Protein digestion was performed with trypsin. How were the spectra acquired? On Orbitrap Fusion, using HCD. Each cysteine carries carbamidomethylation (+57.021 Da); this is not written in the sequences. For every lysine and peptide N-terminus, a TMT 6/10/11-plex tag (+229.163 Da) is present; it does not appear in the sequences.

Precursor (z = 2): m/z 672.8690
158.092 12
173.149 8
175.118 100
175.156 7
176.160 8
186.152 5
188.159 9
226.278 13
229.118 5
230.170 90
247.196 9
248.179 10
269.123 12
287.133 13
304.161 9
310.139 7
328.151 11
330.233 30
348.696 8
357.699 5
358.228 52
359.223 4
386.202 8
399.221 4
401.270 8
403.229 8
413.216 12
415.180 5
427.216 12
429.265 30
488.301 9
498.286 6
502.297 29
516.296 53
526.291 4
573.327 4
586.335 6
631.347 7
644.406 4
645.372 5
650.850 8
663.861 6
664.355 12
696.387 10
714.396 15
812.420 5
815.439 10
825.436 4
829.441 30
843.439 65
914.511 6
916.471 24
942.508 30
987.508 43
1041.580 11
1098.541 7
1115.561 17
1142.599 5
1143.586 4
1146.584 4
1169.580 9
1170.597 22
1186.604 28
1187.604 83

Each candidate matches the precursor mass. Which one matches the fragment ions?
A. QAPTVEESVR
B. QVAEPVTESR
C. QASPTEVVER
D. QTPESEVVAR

C - QASPTEVVER. The b and y ions that match come to 6 for A, 4 for B, 14 for C and 5 for D.

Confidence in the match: 0.99
Fragment matches: 158.092 = y1-NH3, 175.118 = y1, 229.118 = int. EV, 230.170 = tag ion, 287.133 = y2-NH3, 304.161 = y2, 310.139 = int. PTE-H2O, 328.151 = int. PTE, 330.233 = a1, 358.228 = b1, 386.202 = y3-NH3, 401.270 = a2, 403.229 = y3, 415.180 = int. SPTE, 427.216 = int. PTEV, 429.265 = b2, 488.301 = a3, 498.286 = b3-H2O, 502.297 = y4, 516.296 = b3, 663.861 = parent-H2O^2, 664.355 = parent-NH3^2, 696.387 = b5-H2O, 714.396 = b5, 812.420 = y7-NH3, 815.439 = a6, 825.436 = b6-H2O, 829.441 = y7, 843.439 = b6, 914.511 = a7, 916.471 = y8, 942.508 = b7, 987.508 = y9, 1041.580 = b8